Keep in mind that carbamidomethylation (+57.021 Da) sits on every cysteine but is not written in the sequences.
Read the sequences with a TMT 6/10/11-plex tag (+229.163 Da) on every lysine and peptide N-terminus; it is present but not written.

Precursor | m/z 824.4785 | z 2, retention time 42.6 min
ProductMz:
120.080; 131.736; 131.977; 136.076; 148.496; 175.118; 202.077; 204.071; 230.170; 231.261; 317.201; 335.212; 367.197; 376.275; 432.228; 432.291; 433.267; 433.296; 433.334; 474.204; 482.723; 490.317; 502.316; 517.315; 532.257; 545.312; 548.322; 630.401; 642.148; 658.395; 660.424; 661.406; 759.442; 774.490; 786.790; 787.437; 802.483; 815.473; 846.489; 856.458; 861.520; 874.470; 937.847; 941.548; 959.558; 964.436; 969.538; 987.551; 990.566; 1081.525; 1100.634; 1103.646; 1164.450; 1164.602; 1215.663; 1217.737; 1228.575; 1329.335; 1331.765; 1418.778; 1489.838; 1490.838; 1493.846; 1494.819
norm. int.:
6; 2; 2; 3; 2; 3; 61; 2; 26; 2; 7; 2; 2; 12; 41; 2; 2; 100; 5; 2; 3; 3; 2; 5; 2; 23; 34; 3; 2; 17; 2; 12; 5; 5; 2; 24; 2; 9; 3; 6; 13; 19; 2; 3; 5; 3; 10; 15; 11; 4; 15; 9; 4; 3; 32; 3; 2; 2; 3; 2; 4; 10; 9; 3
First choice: SDILESLLN(+0.98)GK, confident, 99%
Chemical formula: C67[13C]8H128N14[15N]2O24 | Precursor mass error: -4.4 ppm | Explained intensity: 73% | Order taken from the database: none
Interpreted peaks:
230.170  whole tag
317.201  b1+
376.275  y1+
432.228  b2+
433.296  y2+
517.315  a3+
545.312  b3+
548.322  y3+
630.401  a4+
658.395  b4+
661.406  y4+
759.442  a5+
774.490  y5+
787.437  b5+
815.473  precursor-H2O++
856.458  b6-H2O+
861.520  y6+
874.470  b6+
959.558  a7+
969.538  b7-H2O+
987.551  b7+
990.566  y7+
1100.634  b8+
1103.646  y8+
1215.663  b9+
1331.765  y10+

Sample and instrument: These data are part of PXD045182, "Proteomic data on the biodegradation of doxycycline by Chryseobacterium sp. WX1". In terms of species, the sample is from Chryseobacterium sp. P567. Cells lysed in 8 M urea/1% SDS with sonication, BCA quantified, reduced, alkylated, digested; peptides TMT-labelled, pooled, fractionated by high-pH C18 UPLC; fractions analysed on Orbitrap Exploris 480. Sample details: strain: WX1; material: cells; time: 24 h; medium: doxycycline degradation medium. Peptides were produced with trypsin as the protease. Precursors were fragmented using HCD; instrument: Orbitrap Exploris 480.